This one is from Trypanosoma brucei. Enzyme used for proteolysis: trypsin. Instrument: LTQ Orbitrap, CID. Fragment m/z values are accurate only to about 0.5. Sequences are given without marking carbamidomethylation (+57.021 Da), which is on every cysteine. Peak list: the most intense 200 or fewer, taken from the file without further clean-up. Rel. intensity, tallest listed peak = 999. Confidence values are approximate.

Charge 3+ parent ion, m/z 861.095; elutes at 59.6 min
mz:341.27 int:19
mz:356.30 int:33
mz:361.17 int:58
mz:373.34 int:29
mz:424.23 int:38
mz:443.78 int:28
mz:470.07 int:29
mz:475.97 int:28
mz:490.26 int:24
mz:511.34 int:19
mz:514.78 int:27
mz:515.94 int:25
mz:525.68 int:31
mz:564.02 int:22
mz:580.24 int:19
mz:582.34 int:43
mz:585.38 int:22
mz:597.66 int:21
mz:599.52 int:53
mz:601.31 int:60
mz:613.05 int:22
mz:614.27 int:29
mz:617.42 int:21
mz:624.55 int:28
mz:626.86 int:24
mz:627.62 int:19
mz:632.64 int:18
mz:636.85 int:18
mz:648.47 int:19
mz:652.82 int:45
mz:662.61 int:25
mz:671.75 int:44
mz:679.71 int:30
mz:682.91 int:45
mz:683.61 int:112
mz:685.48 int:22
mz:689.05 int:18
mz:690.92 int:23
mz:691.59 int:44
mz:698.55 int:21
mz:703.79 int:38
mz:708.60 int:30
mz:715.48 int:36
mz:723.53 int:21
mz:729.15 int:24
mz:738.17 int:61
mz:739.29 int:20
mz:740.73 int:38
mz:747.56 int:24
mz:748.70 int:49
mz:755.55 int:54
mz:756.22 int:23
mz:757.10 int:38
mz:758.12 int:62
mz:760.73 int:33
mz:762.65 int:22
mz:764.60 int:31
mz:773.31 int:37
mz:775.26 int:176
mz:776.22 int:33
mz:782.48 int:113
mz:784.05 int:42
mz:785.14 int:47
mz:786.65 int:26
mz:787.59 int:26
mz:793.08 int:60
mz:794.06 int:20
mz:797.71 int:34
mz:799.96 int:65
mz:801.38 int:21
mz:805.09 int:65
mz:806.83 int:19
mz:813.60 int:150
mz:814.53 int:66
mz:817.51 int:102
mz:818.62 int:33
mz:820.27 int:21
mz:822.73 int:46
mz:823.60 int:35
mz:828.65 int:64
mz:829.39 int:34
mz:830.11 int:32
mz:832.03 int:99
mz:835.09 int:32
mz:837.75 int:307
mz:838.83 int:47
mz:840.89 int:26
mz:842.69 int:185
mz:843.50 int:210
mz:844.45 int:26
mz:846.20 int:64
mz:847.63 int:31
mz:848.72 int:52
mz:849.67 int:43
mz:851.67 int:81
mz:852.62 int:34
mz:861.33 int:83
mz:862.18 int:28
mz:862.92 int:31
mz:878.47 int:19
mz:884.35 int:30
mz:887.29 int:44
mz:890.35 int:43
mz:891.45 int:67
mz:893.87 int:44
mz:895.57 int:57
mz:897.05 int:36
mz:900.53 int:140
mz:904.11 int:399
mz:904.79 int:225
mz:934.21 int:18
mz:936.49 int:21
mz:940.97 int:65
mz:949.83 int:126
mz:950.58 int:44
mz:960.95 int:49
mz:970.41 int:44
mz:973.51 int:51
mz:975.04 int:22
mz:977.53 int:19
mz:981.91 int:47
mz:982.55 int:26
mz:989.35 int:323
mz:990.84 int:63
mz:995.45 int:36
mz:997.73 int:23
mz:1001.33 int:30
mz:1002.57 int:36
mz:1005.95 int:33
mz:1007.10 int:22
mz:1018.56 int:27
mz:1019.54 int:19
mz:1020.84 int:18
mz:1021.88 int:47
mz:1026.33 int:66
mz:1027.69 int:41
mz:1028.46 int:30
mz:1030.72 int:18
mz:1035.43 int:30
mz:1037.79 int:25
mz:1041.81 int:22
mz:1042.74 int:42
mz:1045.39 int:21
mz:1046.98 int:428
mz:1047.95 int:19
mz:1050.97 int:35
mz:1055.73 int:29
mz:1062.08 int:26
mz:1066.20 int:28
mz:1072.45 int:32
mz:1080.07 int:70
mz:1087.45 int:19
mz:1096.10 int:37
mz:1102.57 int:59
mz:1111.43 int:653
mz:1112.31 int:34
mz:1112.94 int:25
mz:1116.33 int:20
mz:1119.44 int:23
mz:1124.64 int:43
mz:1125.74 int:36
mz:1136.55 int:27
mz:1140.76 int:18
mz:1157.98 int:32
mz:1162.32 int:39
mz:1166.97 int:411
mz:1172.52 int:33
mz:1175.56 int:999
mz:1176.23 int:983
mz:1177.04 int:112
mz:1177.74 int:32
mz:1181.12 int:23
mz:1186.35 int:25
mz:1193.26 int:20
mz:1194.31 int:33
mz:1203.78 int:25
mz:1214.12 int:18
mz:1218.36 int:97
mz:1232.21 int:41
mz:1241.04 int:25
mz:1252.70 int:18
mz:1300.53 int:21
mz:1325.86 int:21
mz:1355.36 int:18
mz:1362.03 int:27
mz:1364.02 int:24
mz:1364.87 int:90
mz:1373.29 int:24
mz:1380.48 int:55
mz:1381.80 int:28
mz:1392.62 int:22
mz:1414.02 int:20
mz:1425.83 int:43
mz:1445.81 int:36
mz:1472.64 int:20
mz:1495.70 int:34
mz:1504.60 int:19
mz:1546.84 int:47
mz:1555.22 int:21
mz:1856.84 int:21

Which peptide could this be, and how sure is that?
1. ACEEDGIVVIDEIDKIVTASGGYK | 0.99

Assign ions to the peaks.
y4 = 424.23; y6 = 582.34; y7 = 683.61; y8 = 782.48; y17(2+) = 904.11; y19(2+) = 989.35; y20(2+) = 1046.98; y21(2+) = 1111.43; y22(2+) = 1175.56; y23(3+) = 837.75; b3 = 361.17; b4 = 490.26; b7 = 775.26; b9 = 973.51; b16(2+) = 900.53; b17(2+) = 949.83; b23(2+) = 1218.36; b7 M+1 = 776.22

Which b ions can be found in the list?
b3, b4, b7, b9, b16, b17 and b23.

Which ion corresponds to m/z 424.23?
The identity of the m/z 424.23 peak is y4: the last 4 residues (GGYK), charge 1+.